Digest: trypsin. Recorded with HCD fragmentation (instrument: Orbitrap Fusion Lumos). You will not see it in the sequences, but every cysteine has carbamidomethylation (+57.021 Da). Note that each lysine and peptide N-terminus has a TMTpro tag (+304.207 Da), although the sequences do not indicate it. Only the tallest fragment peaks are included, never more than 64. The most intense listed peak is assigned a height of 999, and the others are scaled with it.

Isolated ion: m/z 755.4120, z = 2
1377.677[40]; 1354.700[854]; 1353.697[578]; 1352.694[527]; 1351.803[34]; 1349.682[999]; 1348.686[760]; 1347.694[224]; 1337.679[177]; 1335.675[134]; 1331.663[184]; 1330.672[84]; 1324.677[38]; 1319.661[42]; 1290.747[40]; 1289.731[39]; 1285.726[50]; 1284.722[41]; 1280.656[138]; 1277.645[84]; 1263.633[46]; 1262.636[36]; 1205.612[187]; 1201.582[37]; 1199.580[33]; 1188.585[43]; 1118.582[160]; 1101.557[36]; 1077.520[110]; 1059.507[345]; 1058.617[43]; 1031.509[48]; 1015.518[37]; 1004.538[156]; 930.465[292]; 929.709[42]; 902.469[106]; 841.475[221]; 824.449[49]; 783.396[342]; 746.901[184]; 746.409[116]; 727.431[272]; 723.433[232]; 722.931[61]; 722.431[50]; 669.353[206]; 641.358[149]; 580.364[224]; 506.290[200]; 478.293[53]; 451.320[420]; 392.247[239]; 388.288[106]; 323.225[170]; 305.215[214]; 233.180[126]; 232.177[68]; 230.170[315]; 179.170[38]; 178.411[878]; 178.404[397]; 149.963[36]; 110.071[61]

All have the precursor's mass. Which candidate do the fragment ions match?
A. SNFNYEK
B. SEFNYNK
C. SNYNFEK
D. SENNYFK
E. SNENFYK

Candidate C: SNYNFEK. Count the b and y ions that match: 8 for A, 4 for B, 12 for C, 4 for D and 6 for E.

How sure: 0.99
Assignments:
451.320 → y1
580.364 → y2
727.431 → y3
841.475 → y4
1004.538 → y5
1118.582 → y6
392.247 → b1
506.290 → b2
669.353 → b3
783.396 → b4
930.465 → b5
1059.507 → b6
824.449 → y4-NH3
1101.557 → y6-NH3
478.293 → a2
641.358 → a3
902.469 → a5
1031.509 → a6
746.409 → p-H2O++
746.901 → p-NH3++
305.215 → intact tag